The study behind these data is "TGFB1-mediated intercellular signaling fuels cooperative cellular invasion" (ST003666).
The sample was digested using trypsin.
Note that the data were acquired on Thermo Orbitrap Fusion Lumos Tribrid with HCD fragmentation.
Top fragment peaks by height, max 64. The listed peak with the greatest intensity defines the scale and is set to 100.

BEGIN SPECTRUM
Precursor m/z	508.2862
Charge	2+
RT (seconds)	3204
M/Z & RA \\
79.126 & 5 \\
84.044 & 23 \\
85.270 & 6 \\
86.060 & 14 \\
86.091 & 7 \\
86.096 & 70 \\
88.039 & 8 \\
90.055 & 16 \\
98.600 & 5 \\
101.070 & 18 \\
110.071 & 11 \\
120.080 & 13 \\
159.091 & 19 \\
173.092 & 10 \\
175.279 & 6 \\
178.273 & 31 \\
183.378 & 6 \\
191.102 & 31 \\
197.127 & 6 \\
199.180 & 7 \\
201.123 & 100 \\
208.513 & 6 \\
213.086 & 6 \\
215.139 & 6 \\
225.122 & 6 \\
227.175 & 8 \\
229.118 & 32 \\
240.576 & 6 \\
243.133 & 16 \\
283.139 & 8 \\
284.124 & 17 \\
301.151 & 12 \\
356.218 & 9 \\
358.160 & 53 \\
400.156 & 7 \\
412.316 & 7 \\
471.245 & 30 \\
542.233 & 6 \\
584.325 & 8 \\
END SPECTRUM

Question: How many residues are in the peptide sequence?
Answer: A total of 9 residues.

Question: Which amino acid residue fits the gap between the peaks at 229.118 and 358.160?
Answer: Peak-to-peak difference 129.042; matches glutamate (E), residue mass 129.043.

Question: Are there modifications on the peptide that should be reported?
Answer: Modifications to report: none.

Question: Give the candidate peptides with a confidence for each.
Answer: DLELLIQTA [almost certain]

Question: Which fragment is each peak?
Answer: 201.123 -> a2; 86.096 -> imm. L/I; 358.160 -> b3; 229.118 -> b2; 191.102 -> y2; 471.245 -> b4; 84.044 -> imm. E-H2O; 101.070 -> imm. Q; 243.133 -> int. LE; 90.055 -> y1; 301.151 -> y3-H2O; 173.092 -> y2-H2O; 356.218 -> int. LEL; 227.175 -> int. LL; 584.325 -> b5; 88.039 -> a1; 199.180 -> int. LL-CO; 215.139 -> int. LE-CO; 225.122 -> int. LE-H2O

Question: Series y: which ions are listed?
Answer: y1 and y2.

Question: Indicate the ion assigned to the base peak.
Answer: At m/z 201.123 the ion is a2, which denotes the first 2 residues (DL), charge 1+, minus CO.

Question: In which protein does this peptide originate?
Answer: Nucleobindin-1 (NUCB1, Q02818), residues 153 to 161.

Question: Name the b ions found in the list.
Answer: b2, b3, b4 and b5.